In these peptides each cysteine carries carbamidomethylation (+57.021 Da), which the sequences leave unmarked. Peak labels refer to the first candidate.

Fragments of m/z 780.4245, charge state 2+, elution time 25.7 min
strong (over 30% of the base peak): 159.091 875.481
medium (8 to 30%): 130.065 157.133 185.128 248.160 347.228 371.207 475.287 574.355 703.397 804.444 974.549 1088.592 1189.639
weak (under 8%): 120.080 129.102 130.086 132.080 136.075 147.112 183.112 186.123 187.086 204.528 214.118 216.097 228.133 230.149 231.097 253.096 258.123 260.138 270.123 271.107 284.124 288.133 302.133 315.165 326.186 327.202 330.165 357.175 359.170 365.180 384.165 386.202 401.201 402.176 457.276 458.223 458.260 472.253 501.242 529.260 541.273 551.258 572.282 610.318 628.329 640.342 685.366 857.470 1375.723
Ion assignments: 147.112: y1+ | 248.160: y2+ | 347.228: y3+ | 475.287: y4+ | 574.355: y5+ | 703.397: y6+ | 804.444: y7+ | 875.481: y8+ | 974.549: y9+ | 1088.592: y10+ | 1189.639: y11+ | 1375.723: y12+ | 185.128: b2+ | 371.207: b3+ | 472.253: b4+ | 685.366: b6+ | 129.102: y1-H2O+ | 130.086: y1-NH3+ | 230.149: y2-H2O+ | 457.276: y4-H2O+ | 458.260: y4-NH3+ | 857.470: y8-H2O+ | 157.133: a2+ | 186.123: int NV-CO | 214.118: int NV | 216.097: int TN | 228.133: int VQ | 231.097: int TE | 258.123: int AW | 260.138: int WT-CO | 270.123: int WT-H2O | 284.124: int ATE-H2O | 288.133: int WT | 302.133: int ATE | 315.165: int TNV | 327.202: int VQV | 330.165: int TEV | 357.175: int EVQ | 359.170: int AWT | 384.165: int WTN-H2O | 386.202: int TNVA | 401.201: int VATE | 402.176: int WTN | 458.223: int TEVQ | 501.242: int WTNV | 159.091: immonium W
First choice: LAWTNVATEVQVTK
Reliability: 99%
Theoretical neutral mass: 1558.8355 Da; Precursor error: -0.7 ppm; Neutral mass: 1558.834 Da

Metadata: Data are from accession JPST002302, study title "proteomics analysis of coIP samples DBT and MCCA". Organism of origin: Mus musculus. Sample details: genotype: wild type; treatment: anti-MCCA antibody pull-down. The protease used was trypsin. Mass spectrometer Q Exactive, fragmentation HCD.